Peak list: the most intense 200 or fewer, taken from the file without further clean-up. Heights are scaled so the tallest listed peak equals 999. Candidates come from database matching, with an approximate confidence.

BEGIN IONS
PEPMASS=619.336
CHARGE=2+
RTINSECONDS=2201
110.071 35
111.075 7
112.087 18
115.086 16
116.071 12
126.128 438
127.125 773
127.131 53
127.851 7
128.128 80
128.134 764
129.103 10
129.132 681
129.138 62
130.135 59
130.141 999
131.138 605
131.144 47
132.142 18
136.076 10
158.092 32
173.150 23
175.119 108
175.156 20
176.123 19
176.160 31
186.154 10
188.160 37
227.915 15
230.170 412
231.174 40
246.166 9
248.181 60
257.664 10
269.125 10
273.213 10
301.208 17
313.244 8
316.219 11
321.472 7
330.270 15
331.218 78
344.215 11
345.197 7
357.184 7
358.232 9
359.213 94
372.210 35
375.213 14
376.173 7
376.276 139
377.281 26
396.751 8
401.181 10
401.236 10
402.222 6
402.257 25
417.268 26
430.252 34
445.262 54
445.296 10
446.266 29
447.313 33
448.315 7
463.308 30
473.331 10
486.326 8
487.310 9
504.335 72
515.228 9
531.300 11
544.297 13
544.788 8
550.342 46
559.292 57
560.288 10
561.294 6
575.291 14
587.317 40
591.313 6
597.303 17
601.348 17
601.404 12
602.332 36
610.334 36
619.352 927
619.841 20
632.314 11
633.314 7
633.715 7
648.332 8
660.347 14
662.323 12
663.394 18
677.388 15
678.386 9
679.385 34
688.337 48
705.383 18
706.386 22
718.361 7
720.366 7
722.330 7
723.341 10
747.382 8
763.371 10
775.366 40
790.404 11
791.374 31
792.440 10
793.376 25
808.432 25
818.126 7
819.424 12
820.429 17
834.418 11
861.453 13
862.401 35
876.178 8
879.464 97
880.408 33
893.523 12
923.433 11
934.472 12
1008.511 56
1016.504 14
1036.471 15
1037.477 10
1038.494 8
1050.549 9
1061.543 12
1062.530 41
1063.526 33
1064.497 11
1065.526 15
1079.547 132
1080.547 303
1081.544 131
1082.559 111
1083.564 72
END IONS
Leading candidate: (tmt)-EAEESSK(tmt)
Est. probability: 0.99
Monoisotopic mass: 1236.6603 Da
Bond coverage: 6 of 6
Organism: Homo sapiens
Residues the ladder does not order: none
Assignments: 126.128 = reporter, 127.125 = reporter, 127.131 = reporter, 128.128 = reporter, 128.134 = reporter, 129.132 = reporter, 129.138 = reporter, 130.135 = reporter, 130.141 = reporter, 131.138 = reporter, 131.144 = reporter, 132.142 = reporter 13C, 230.170 = whole tag, 231.174 = whole tag 13C, 331.218 = a1, 359.213 = b1, 376.276 = y1, 377.281 = y1 13C, 402.257 = a2, 430.252 = b2, 445.296 = y2-H2O, 463.308 = y2, 531.300 = a3, 550.342 = y3, 559.292 = b3, 610.334 = p-H2O++, 679.385 = y4, 688.337 = b4, 775.366 = b5, 808.432 = y5, 861.453 = y6-H2O, 862.401 = b6, 879.464 = y6

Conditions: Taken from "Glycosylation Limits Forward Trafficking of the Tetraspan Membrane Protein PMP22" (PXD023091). The sample derives from Homo sapiens. Digestion enzyme: trypsin. Method used for fragmentation: HCD.